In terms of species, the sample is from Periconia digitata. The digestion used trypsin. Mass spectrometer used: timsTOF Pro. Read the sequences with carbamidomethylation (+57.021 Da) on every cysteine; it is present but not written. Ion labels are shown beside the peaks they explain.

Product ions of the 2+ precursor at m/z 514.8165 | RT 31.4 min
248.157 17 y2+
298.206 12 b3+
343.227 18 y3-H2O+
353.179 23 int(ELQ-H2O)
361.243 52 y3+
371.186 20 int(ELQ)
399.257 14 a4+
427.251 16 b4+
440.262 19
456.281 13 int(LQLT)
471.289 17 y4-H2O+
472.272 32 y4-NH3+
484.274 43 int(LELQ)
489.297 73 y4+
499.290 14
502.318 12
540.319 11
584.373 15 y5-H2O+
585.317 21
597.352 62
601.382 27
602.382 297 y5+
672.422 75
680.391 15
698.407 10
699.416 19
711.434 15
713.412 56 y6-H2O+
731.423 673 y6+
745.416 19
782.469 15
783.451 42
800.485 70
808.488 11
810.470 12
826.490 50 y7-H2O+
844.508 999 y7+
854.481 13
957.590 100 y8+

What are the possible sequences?
ALLELQLTK (0.99)

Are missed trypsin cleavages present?
None.

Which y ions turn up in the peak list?
y2, y3, y4, y5, y6, y7 and y8.